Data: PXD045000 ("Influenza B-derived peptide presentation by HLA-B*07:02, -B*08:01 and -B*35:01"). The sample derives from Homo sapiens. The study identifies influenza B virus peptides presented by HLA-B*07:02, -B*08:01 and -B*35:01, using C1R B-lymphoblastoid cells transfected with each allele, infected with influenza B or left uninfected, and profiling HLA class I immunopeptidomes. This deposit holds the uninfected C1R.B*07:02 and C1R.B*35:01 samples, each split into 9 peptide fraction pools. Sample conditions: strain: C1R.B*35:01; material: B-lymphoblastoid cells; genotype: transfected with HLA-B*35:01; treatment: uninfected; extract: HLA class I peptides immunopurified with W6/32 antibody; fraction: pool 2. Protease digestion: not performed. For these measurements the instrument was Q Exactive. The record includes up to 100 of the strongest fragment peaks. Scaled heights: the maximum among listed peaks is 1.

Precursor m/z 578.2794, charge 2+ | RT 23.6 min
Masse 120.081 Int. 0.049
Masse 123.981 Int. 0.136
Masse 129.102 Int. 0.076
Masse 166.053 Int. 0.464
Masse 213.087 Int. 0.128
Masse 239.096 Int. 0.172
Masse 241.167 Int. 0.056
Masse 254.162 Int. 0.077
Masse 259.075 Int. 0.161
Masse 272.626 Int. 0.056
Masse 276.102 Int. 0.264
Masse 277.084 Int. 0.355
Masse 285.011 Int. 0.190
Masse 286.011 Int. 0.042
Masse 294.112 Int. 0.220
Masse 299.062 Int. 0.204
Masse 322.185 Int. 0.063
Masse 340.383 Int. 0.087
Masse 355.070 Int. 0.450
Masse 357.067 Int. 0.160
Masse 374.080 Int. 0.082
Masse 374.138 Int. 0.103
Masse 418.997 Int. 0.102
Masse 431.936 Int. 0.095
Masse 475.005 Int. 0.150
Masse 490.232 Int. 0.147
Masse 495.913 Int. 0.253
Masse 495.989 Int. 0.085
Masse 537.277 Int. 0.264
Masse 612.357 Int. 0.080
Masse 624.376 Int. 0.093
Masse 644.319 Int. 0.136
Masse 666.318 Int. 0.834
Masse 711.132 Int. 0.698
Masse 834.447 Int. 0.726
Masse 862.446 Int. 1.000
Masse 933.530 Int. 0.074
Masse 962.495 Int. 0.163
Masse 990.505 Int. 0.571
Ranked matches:
1. RPAPDEPVQM(+15.99) (confident, 99%)
Elemental formula: C48H78N14O17S; Calculated mass: 1154.5390 Da; Mass error: +4.5 ppm; Matched intensity: 56%; Backbone bonds with an ion: 5 of 9; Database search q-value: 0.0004; Taxon: Homo sapiens; Observed mass: 1154.544 Da
Fragment assignments:
b(8)+: 862.45
b(6)+: 666.32
a(8)+: 834.45
b(9)+: 990.51
y(1)+: 166.05
y(2)-NH3+: 277.08
y(2)-H2O+: 276.10
b(5)+: 537.28
y(2)+: 294.11
y(4)+: 490.23
internal PD: 213.09
b(2)+: 254.16